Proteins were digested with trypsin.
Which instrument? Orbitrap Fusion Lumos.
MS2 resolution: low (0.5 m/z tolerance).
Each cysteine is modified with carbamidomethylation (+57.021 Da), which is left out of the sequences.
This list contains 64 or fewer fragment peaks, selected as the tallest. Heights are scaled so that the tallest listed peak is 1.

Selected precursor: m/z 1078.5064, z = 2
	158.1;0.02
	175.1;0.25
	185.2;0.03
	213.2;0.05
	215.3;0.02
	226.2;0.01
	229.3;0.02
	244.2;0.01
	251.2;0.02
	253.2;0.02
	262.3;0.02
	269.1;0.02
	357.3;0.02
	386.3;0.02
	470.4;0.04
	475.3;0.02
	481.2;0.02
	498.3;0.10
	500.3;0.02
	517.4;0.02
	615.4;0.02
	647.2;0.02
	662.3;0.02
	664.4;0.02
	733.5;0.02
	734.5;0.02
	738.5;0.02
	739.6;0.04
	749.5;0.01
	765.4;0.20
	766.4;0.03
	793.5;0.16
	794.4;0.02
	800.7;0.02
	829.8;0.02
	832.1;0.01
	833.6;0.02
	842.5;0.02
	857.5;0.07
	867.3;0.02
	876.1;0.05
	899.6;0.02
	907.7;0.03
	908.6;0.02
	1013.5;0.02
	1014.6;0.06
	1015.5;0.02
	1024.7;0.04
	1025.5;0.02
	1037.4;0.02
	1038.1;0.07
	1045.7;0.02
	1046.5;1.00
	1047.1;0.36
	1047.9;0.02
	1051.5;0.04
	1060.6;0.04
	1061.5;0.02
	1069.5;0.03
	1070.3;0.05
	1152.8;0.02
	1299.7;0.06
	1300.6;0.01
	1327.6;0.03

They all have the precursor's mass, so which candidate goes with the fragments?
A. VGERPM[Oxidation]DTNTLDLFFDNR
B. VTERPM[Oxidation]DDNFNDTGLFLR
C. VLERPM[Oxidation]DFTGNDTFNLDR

Which one? C, VLERPM[Oxidation]DFTGNDTFNLDR.

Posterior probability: 99%
Identified fragments:
ion	m/z
y1	175.1
y5	664.4
y6	765.4
y9	1051.5
y11	1299.7
b2	213.2
b4	498.3
b7	857.5
a2	185.2
a4	470.4
precursor-H2O^2	1069.5
y6 M+1	766.4
y11 M+1	1300.6